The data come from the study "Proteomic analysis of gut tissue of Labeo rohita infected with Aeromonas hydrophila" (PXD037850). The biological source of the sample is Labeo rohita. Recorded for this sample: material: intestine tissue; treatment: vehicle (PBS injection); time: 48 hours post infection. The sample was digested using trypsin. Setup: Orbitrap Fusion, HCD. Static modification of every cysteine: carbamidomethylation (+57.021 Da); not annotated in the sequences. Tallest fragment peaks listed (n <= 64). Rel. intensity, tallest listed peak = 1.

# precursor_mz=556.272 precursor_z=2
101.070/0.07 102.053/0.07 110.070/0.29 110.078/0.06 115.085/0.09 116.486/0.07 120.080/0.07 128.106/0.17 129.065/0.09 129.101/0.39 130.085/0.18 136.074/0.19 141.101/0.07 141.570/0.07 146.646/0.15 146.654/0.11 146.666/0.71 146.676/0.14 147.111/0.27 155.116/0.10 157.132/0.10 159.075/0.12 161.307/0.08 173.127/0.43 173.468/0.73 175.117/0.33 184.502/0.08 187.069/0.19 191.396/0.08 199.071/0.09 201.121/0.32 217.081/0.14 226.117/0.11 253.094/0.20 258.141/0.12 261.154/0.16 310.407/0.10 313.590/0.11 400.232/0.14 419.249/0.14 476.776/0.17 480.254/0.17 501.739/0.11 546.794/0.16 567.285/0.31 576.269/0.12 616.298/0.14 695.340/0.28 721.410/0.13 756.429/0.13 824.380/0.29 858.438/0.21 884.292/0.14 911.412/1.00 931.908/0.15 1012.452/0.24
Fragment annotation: y1 +R 175.117, y4 +GTF 480.254, y5 +S 567.285, y6 +Q 695.340, y7 +E 824.380, y8 +S 911.412, y9 +T 1012.452, b2 +VT 201.121, a2 173.127, imm Q 101.070, imm E 102.053, imm F 120.080
Proposed peptide: VTSEQSGTFR, probability 0.99
Molecular formula: C46H74N14O18; Share of listed intensity explained: 33%; Bonds covered: 7 of 9; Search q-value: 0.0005; Stretches of unproven order: G7-F9